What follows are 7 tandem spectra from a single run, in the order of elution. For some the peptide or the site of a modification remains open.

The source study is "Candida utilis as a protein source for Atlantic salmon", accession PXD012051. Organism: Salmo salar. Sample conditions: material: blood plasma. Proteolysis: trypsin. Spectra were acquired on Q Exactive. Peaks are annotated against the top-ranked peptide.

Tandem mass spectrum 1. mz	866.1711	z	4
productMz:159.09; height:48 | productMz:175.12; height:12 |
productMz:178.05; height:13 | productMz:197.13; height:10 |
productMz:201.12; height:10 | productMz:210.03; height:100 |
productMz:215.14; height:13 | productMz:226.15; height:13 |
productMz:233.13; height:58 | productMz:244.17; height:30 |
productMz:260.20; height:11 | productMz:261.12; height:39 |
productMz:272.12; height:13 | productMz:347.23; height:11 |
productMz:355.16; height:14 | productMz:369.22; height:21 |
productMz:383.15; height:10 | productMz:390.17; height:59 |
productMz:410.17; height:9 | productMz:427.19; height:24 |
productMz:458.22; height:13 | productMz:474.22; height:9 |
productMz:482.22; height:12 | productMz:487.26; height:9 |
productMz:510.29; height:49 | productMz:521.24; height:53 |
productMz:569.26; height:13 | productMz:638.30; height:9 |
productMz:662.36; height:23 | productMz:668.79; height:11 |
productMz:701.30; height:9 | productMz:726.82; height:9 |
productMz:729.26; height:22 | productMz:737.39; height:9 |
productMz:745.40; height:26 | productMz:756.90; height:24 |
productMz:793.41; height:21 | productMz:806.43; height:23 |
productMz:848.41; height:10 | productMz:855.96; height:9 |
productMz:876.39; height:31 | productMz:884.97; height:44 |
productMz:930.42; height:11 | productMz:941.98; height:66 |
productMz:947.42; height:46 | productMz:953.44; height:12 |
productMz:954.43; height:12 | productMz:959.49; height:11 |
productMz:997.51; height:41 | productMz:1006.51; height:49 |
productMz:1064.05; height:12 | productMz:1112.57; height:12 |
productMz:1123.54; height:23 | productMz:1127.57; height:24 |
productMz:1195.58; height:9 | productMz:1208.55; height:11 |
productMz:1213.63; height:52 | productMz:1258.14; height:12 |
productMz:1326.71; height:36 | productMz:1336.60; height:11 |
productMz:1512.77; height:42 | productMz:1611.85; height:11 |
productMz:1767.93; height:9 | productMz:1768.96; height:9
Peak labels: 260.20 = y2+ +LK | 347.23 = y3+ +S | 510.29 = y4+ +Y | 793.41 = y7+ +PAD | 1112.57 = y9+ +YR | 1213.63 = y10+ +T | 1326.71 = y11+ +L | 1512.77 = y12+ +W | 756.90 = y12++ | 1611.85 = y13+ +V | 806.43 = y13++ | 855.96 = y14++ +V | 1767.93 = y15+ +G | 941.98 = y16++ +N(+0.98) | 1006.51 = y17++ +E | 1127.57 = y19++ +EI | 521.24 = b5+ | 261.12 = b5++ | 876.39 = b9+ | 947.42 = b10+ +A | 474.22 = b10++ | 1336.60 = b13+ +PYE | 668.79 = b13++ | 997.51 = y17-H2O++ | 197.13 = LT-H2O internal | 201.12 = SL internal | 215.14 = LT internal | 272.12 = N(+0.98)GV internal | 390.17 = PYE internal | 427.19 = PGSNA internal | 159.09 = W immonium
Match: GGKYDPGSNAPYEIEN(+0.98)GVVWLTYRPADYSLK as its M+1 isotope (prob. 0.90)
Monoisotopic mass: 3459.6623 Da | Measured neutral mass: 3460.655 Da (M+1 peak) | Residues whose order the peaks leave open: G1-D5, P6-N9, P11-Y12, Y23-R24, P25-D27, L30-K31

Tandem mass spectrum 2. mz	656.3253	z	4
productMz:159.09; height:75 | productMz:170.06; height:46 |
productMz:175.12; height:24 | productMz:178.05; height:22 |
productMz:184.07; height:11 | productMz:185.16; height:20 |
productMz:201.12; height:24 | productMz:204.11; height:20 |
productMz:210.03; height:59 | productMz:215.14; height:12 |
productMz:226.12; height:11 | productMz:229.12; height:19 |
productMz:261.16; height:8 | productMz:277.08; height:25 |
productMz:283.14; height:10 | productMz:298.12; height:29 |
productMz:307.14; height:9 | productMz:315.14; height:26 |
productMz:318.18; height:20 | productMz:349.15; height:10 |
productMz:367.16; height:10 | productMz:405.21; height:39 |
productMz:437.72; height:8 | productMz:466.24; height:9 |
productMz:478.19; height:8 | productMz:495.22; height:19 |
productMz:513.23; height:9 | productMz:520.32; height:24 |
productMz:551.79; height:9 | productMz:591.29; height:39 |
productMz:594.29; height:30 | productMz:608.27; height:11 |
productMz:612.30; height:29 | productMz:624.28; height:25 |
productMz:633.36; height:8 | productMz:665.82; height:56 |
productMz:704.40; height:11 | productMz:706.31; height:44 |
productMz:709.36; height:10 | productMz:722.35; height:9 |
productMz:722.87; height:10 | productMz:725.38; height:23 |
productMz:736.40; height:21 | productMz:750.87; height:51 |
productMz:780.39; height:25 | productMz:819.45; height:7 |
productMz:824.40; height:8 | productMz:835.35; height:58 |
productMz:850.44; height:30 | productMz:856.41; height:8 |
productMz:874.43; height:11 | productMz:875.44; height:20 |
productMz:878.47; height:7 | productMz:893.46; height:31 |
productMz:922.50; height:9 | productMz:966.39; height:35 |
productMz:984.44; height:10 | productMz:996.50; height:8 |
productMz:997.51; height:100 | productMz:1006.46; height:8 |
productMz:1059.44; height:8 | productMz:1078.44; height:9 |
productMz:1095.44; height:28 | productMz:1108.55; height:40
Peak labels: 261.16 = y2+ +NK | 318.18 = y3+ +G | 405.21 = y4+ +S | 591.29 = y5+ +W | 706.31 = y6+ +D | 835.35 = y7+ +E | 966.39 = y8+ +M | 1095.44 = y9+ +E | 201.12 = b2+ +IS | 874.43 = parent+++ | 283.14 = QGP internal | 159.09 = W immonium
Match: ISQLTKQGPTEVLMEMEDWSGNK as its M+1 isotope (prob. 0.90)
Monoisotopic mass: 2620.2513 Da | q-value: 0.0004 | Measured neutral mass: 2621.272 Da (M+1 peak) | Residues whose order the peaks leave open: I1-S2, Q3-M14, N22-K23

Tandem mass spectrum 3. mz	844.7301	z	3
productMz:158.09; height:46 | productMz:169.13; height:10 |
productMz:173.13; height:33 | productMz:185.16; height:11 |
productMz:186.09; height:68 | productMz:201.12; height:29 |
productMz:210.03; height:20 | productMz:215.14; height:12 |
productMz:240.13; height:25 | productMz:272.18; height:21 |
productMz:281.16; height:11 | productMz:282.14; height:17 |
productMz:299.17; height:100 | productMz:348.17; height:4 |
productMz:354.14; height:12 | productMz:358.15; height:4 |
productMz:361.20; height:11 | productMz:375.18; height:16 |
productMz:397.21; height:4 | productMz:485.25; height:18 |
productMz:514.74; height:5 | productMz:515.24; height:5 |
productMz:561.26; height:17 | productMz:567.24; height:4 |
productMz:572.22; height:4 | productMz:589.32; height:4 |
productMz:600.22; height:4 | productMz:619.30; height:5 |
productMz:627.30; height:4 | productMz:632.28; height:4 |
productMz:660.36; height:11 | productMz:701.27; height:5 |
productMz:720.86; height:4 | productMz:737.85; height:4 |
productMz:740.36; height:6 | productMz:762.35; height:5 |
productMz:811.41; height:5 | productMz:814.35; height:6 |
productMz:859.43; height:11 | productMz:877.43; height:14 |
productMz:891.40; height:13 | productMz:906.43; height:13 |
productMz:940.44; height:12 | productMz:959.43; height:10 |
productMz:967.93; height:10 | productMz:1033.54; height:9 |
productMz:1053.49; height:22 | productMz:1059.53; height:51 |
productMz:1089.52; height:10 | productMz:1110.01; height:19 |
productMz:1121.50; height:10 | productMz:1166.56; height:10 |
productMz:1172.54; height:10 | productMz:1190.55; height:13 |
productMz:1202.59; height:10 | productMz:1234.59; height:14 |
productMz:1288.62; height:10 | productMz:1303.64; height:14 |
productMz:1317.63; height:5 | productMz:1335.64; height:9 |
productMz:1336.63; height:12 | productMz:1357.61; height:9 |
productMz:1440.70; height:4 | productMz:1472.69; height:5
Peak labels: 361.20 = y2+ +WR | 877.43 = y6+ | 1121.50 = y8+ +ED | 561.26 = y8++ | 1234.59 = y9+ +L | 1335.64 = y10+ +T | 1472.69 = y11+ +H | 967.93 = y16++ | 186.09 = b2+ +NA | 299.17 = b3+ +I | 485.25 = b4+ +W | 959.43 = b9+ | 1317.63 = y10-H2O+ | 281.16 = b3-H2O+ | 282.14 = b3-NH3+ | 762.35 = b14-NH3++ | 158.09 = a2+ | 215.14 = TL internal | 1336.63 = y10+ iso1
Match: NAIWIGGSC(+57.02)THTLEDINAW(+31.99)WR (prob. 0.80)
Measured neutral mass: 2531.168 Da

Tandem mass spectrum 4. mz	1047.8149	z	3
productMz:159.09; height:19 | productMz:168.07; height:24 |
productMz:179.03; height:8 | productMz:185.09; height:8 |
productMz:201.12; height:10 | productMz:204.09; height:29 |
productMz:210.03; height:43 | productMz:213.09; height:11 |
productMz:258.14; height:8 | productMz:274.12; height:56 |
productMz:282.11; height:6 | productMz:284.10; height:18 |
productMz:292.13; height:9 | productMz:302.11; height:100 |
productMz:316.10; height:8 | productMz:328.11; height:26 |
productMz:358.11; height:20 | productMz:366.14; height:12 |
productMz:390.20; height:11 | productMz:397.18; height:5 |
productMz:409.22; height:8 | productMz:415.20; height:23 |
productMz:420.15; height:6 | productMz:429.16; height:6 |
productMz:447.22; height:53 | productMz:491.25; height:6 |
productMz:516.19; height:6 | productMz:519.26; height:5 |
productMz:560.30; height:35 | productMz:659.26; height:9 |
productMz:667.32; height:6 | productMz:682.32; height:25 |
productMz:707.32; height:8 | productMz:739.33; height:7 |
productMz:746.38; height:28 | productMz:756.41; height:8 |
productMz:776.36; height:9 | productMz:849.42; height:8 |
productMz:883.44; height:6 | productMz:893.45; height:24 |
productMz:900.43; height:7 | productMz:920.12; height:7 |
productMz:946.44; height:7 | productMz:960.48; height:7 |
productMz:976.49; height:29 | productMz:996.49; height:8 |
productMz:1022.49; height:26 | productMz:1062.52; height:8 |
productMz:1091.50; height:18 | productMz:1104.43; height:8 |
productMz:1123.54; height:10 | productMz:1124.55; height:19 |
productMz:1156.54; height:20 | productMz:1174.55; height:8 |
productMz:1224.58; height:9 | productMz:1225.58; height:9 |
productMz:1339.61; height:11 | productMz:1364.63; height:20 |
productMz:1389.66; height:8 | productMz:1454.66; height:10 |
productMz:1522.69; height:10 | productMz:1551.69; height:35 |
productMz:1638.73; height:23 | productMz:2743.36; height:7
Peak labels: 390.20 = y3+ +NEK | 447.22 = y4+ +G | 560.30 = y5+ +L | 746.38 = y6+ +W | 893.45 = y7+ +F | 1022.49 = y8+ +E | 1123.54 = y9+ +T | 1224.58 = y10+ +T | 1339.61 = y11+ +D | 1454.66 = y12+ +D | 1551.69 = y13+ +P | 776.36 = y13++ | 1638.73 = y14+ +S | 302.11 = b2+ +DW | 415.20 = b3+ +I | 258.14 = y2-H2O+ | 284.10 = b2-H2O+ | 397.18 = b3-H2O+ | 946.44 = b7-H2O+ | 274.12 = a2+ | 185.09 = SP internal | 201.12 = LS internal | 213.09 = PD internal | 328.11 = PDD internal | 429.16 = PDDT internal | 159.09 = W immonium | 1124.55 = y9+ iso1 | 1225.58 = y10+ iso1
Match: DWIQ(+0.98)YKEGFGYLSPDDTTEFWLGNEK as its M+2 isotope (prob. 0.50) / DWIQYKEGFGYLSPDDTTEFWLGNEK as its M+3 isotope (prob. 0.35)
A deamidated peptide is hard to tell from a heavier isotope of the unmodified one.
Measured neutral mass: 3140.423 Da (M+2 peak)

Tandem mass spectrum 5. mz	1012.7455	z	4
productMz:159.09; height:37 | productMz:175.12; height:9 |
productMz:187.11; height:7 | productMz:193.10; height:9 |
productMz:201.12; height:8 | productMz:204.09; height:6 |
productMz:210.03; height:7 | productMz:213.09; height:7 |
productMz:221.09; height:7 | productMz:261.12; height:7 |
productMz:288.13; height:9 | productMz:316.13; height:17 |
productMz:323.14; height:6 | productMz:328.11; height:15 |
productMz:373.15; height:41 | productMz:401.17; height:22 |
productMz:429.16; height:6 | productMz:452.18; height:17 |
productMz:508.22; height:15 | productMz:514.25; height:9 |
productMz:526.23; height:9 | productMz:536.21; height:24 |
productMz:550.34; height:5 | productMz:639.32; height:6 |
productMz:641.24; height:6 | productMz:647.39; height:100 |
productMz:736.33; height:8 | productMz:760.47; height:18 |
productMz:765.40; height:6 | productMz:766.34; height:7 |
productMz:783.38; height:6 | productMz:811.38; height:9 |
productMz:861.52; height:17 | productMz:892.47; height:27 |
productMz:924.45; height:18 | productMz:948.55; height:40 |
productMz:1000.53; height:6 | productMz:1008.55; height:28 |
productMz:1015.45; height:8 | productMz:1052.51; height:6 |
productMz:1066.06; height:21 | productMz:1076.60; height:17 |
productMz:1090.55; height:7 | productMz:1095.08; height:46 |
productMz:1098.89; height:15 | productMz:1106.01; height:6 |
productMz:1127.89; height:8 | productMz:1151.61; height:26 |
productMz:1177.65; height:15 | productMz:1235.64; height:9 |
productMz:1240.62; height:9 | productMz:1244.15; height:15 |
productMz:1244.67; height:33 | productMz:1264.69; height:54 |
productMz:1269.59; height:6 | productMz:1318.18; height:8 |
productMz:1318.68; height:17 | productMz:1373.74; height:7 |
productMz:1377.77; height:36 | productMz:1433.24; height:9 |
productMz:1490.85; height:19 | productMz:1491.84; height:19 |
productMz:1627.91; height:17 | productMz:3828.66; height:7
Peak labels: 175.12 = y1+ +R | 550.34 = y4+ +YVL | 647.39 = y5+ +P | 760.47 = y6+ +I | 861.52 = y7+ +T | 948.55 = y8+ +S | 1076.60 = y9+ +Q | 1177.65 = y10+ +T | 1264.69 = y11+ +S | 1377.77 = y12+ +L | 1490.85 = y13+ +L | 1627.91 = y14+ +H | 1008.55 = y17++ +EKM | 1066.06 = y18++ +N(+0.98) | 1244.15 = y21++ +WLG | 1235.64 = y21-NH3++ | 316.13 = b3-H2O+ | 373.15 = b4-H2O+ | 536.21 = b5-H2O+ | 736.33 = b7-H2O+ | 193.10 = GY-CO internal | 201.12 = LS internal | 213.09 = PD internal | 221.09 = GY internal | 261.12 = PY internal | 328.11 = PDD internal | 429.16 = PDDT internal | 159.09 = W immonium
Match: EGFGYLSPDDTTEFWLGN(+0.98)EKMHLLSTQSTIPYVLR as its M+2 isotope (prob. 0.90)
Monoisotopic mass: 4044.9455 Da | Measured neutral mass: 4046.953 Da (M+2 peak) | Residues whose order the peaks leave open: E1-F14, W15-G17, E19-M21, Y32-L34

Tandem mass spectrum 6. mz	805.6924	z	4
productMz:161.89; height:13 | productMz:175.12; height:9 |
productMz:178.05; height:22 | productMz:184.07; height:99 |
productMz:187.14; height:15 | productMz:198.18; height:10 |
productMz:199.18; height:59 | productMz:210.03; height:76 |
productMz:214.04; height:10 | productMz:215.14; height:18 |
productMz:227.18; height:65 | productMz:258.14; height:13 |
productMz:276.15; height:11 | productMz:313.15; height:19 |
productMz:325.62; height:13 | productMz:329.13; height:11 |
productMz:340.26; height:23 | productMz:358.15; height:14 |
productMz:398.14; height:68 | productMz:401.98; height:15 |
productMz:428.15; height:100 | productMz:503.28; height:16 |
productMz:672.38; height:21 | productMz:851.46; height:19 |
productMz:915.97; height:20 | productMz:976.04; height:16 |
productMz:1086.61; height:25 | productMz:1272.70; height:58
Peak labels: 276.15 = y2+ +EK | 503.28 = y4+ +NI | 1086.61 = y9+ | 1272.70 = y11+ +SV | 672.38 = y12++ +A | 227.18 = b2+ +LI | 340.26 = b3+ +I | 258.14 = y2-H2O+ | 199.18 = a2+
Match: LIILTQEYTVTLEDLEASVENLKVNIEK as its M+2 isotope (prob. 0.85)
Monoisotopic mass: 3216.7381 Da | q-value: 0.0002 | Measured neutral mass: 3218.740 Da (M+2 peak) | Residues whose order the peaks leave open: L4-E16, S18-V19, E20-V24, N25-I26, E27-K28

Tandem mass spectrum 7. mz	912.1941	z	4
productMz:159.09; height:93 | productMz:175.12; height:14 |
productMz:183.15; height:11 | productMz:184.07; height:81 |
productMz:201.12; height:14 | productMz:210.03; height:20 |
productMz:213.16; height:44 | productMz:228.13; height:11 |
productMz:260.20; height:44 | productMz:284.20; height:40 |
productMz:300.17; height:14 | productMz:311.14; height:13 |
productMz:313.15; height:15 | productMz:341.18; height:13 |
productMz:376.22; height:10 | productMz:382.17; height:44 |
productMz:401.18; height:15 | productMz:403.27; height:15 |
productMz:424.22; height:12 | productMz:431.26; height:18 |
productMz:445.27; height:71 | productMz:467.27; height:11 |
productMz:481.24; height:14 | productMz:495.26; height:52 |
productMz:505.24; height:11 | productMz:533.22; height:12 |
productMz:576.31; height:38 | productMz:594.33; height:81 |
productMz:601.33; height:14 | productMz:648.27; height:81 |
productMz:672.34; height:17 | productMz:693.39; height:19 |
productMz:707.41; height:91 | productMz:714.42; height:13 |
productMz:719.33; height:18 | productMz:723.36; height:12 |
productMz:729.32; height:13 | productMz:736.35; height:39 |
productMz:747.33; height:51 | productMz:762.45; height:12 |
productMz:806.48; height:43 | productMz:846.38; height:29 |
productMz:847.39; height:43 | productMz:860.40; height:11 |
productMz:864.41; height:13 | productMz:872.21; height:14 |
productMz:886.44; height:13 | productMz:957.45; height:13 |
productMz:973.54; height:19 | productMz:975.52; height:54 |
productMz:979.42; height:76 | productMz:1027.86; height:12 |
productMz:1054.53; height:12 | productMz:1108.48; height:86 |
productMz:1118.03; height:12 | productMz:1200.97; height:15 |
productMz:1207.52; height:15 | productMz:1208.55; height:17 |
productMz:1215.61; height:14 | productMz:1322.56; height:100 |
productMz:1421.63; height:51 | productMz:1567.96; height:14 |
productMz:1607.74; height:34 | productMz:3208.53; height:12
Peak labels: 260.20 = y2+ +LK | 445.27 = y4+ +GQ | 576.31 = y5+ +M | 736.35 = y6+ +C(+57.02) | 864.41 = y7+ +Q | 979.42 = y8+ +D | 1108.48 = y9+ +E | 1207.52 = y10+ +V | 1322.56 = y11+ +D | 1421.63 = y12+ +V | 213.16 = b2+ +LV | 284.20 = b3+ +A | 431.26 = b4+ +F | 594.33 = b5+ +Y | 707.41 = b6+ +I | 806.48 = b7+ +V | 719.33 = y6-NH3+ | 403.27 = a4+ | 201.12 = SL internal | 300.17 = LW internal | 311.14 = FY internal | 313.15 = PSQ internal | 376.22 = YIV internal | 382.17 = AFY internal | 401.18 = WVD internal | 424.22 = FYI internal | 481.24 = VAFY internal | 495.26 = AFYI internal | 159.09 = W immonium
Match: LVAFYIVPSQGYDVVADSLWVDVEDQC(+57.02)MGQLK as its M+1 isotope (prob. 0.80) / LVAFYIVPSQ(+0.98)GYDVVADSLWVDVEDQC(+57.02)MGQLK (prob. 0.20)
A deamidated peptide is hard to tell from a heavier isotope of the unmodified one.
Measured neutral mass: 3644.747 Da (M+1 peak)